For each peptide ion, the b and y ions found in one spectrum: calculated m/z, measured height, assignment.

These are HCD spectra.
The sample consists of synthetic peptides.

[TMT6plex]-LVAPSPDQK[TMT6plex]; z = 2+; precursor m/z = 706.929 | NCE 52
343.254 | 100 b1
376.276 | 14 y1
442.323 | 32 b2
504.334 | 14 y2
513.360 | 9 b3
619.361 | 2 y3
716.414 | 5 y4
803.446 | 1 y5

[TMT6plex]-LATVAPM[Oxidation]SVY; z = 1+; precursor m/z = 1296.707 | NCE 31
343.254 | 10 b1
414.291 | 15 b2
515.339 | 40 b3
612.270 | 10 y5
614.407 | 66 b4
683.307 | 2 y6
685.445 | 100 b5
782.497 | 2 b6
929.533 | 2 b7
1016.565 | 4 b8
1115.633 | 5 b9

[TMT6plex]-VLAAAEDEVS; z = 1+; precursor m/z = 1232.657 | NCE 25
329.239 | 22 b1
442.323 | 29 b2
513.360 | 39 b3
584.397 | 46 b4
655.434 | 38 b5
784.477 | 43 b6
899.504 | 67 b7
904.426 | 4 y9
1028.546 | 77 b8
1127.615 | 100 b9

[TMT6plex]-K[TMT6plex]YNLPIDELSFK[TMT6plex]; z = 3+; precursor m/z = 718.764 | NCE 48
294.218 | 12 b1 2+
375.749 | 18 b2 2+
376.276 | 29 y1
432.771 | 100 b3 2+
489.313 | 21 b4 2+
523.344 | 17 y2
537.839 | 4 b5 2+
587.428 | 14 b1
594.381 | 4 b6 2+
610.376 | 24 y3
651.895 | 13 b7 2+
716.416 | 2 b8 2+
723.460 | 6 y4
750.491 | 3 b2
852.503 | 4 y5
864.534 | 21 b3
967.530 | 4 y6
977.618 | 4 b4
1177.667 | 2 y8

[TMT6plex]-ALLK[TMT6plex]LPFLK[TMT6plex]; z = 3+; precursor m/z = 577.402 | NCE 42
301.207 | 36 b1
376.276 | 53 y1
414.291 | 38 b2
442.820 | 76 b4 2+
489.360 | 30 y2
499.362 | 41 b5 2+
527.375 | 24 b3
602.415 | 10 y6 2+
621.423 | 20 b7 2+
636.428 | 16 y3
658.957 | 12 y7 2+
677.965 | 5 b8 2+
715.499 | 10 y8 2+
733.481 | 100 y4
846.565 | 19 y5
884.633 | 13 b4
997.717 | 6 b5

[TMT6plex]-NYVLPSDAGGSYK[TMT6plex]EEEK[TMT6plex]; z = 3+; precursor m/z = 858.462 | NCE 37
344.213 | 50 b1
376.276 | 57 y1
505.318 | 16 y2
507.276 | 70 b2
560.834 | 7 y5 2+
606.345 | 100 b3
634.361 | 13 y3
642.366 | 7 y6 2+
685.882 | 3 y7 2+
714.393 | 9 y8 2+
719.429 | 68 b4
742.904 | 10 y9 2+
763.404 | 14 y4
778.422 | 48 y10 2+
835.935 | 10 y11 2+
879.452 | 7 y12 2+
903.514 | 3 b6
905.991 | 3 b13 2+
927.978 | 66 y13 2+
970.512 | 4 b14 2+
984.520 | 19 y14 2+
1018.541 | 18 b7
1034.054 | 7 y15 2+
1035.033 | 5 b15 2+
1089.578 | 4 b8
1099.555 | 6 b16 2+
1115.586 | 5 y16 2+
1120.661 | 6 y5
1484.800 | 3 y9
1555.837 | 4 y10
1854.948 | 4 y13

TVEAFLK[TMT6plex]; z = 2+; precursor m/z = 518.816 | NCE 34
201.123 | 64 b2
330.166 | 25 b3
376.276 | 100 y1
401.203 | 10 b4
489.360 | 88 y2
636.428 | 75 y3
707.465 | 55 y4
836.508 | 72 y5

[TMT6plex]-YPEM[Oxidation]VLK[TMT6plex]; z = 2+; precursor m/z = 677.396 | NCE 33
376.276 | 22 y1
393.234 | 100 b1
432.757 | 1 y5 2+
481.283 | 21 y6 2+
489.360 | 14 y2
490.286 | 2 b2
588.428 | 8 y3
619.329 | 11 b3
735.464 | 6 y4
766.364 | 3 b4
864.506 | 2 y5
865.433 | 3 b5
961.559 | 42 y6
978.517 | 4 b6

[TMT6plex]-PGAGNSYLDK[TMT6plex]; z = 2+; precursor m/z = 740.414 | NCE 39
327.223 | 1 b1
376.276 | 100 y1
384.244 | 18 b2
455.282 | 18 b3
491.303 | 15 y2
512.303 | 7 b4
604.387 | 13 y3
626.346 | 14 b5
713.378 | 13 b6
767.450 | 8 y4
854.482 | 6 y5
876.441 | 13 b7
968.525 | 3 y6
989.525 | 8 b8
1025.547 | 9 y7
1096.584 | 3 y8
1104.552 | 20 b9
1153.605 | 4 y9

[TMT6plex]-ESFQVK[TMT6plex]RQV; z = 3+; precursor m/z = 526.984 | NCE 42
118.086 | 12 y1
246.145 | 5 y2
359.213 | 50 b1
380.256 | 8 y4 2+
402.246 | 15 y3
429.790 | 5 y5 2+
446.245 | 100 b2
567.353 | 18 y7 2+
589.353 | 52 b6 2+
593.313 | 67 b3
610.869 | 40 y8 2+
721.372 | 55 b4
759.504 | 5 y4
820.440 | 15 b5
986.631 | 2 y6

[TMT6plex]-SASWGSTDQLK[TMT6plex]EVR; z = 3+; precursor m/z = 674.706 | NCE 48
175.119 | 100 y1
274.187 | 93 y2
317.202 | 68 b1
380.748 | 2 y4 2+
388.239 | 59 b2
403.230 | 10 y3
475.271 | 86 b3
501.319 | 11 y6 2+
661.351 | 16 b4
718.372 | 20 b5
805.404 | 8 b6
873.572 | 2 y5
906.452 | 2 b7
1001.630 | 7 y6
1021.479 | 14 b8
1116.657 | 2 y7
1149.537 | 5 b9
1361.759 | 2 y10

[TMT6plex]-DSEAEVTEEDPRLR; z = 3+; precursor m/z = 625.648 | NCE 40
175.119 | 10 y1
222.656 | 1 y3 2+
271.182 | 100 y4 2+
288.203 | 4 y2
345.197 | 5 b1
432.229 | 3 b2
541.357 | 15 y4
557.796 | 1 y9 2+
561.272 | 14 b3
632.309 | 16 b4
761.352 | 29 b5
860.420 | 8 b6
961.468 | 2 b7
1015.517 | 1 y8
1090.510 | 2 b8
1219.553 | 1 b9
1334.580 | 5 b10

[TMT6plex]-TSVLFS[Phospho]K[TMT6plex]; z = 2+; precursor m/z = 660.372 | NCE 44
331.218 | 36 b1
376.276 | 77 y1
418.250 | 69 b2
517.318 | 100 b3
630.402 | 51 b4
777.471 | 9 b5